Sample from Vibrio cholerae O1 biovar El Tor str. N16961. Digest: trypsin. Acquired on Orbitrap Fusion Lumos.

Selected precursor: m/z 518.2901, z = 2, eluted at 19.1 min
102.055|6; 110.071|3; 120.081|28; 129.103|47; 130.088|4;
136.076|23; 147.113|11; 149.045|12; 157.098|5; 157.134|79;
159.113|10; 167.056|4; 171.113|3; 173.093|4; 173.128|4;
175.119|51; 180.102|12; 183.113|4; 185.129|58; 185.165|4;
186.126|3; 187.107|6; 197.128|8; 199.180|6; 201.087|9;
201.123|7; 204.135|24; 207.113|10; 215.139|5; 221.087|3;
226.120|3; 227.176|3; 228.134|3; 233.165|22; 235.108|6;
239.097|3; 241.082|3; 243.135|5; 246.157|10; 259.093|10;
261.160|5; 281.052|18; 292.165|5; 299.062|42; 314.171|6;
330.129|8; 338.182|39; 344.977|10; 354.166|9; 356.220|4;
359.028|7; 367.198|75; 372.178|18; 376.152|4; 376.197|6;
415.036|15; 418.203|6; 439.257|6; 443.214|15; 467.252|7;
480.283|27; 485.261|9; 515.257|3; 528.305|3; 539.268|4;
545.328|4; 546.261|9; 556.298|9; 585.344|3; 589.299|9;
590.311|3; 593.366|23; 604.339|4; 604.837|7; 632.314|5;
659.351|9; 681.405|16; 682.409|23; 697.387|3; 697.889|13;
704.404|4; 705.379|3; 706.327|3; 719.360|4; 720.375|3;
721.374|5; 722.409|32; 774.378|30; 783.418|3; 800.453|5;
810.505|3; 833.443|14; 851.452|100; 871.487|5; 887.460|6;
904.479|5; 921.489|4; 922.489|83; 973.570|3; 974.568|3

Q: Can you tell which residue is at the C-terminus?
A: Lysine (K).

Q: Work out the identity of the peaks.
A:
102.055,immonium E
129.103,y1-H2O
130.088,y1-NH3
136.076,immonium Y
147.113,y1
157.134,a2
173.093,internal AE-CO
185.129,b2
186.126,y2-H2O
187.107,y2-NH3
199.180,internal LI-CO
201.087,internal AE
204.135,y2
215.139,internal EL-CO
227.176,internal LI
241.082,internal EE-H2O
243.135,internal EL
259.093,internal EE
314.171,b3
330.129,internal AEE
354.166,internal EEL-H2O
356.220,internal ELI
367.198,y3
372.178,internal EEL
443.214,b4
480.283,y4
485.261,internal EELI
528.305,a5
556.298,b5
593.366,y5
704.404,y6-H2O
705.379,y6-NH3
722.409,y6
833.443,y7-H2O
851.452,y7
904.479,y8-H2O
922.489,y8

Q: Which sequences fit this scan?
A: LAEELIYGK [firm, 99%]

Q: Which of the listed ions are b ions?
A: b2, b3, b4 and b5.